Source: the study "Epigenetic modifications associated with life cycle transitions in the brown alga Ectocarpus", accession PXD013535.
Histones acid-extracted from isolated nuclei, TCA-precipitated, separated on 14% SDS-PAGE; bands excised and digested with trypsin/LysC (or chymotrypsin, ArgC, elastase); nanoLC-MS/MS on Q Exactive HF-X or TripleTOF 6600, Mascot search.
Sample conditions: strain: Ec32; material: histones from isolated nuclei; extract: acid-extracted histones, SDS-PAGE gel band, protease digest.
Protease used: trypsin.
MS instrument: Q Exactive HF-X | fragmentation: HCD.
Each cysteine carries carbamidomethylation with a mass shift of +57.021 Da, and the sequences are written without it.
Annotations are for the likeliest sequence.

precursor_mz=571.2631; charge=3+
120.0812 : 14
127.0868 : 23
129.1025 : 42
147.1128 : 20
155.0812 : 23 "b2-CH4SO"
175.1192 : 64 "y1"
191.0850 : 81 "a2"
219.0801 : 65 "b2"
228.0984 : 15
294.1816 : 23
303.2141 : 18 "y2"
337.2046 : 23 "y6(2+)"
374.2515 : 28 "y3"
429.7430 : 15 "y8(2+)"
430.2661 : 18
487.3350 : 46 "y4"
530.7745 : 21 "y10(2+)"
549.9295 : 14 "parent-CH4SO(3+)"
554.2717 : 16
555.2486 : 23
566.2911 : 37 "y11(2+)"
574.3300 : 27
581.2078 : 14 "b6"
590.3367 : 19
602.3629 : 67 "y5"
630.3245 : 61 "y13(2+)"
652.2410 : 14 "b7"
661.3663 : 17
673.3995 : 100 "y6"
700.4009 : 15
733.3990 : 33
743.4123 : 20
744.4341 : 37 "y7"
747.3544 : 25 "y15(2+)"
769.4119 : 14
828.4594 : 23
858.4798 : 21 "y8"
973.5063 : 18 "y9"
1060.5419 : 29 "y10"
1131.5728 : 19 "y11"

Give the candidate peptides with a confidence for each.
M[Oxidation]ASM[Oxidation]GAASDNAADLAKR (prob. 0.99)

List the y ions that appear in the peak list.
y1, y2, y3, y4, y5, y6, y7, y8, y9, y10, y11, y13 and y15.

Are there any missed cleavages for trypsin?
Yes: after K16 (1 in all).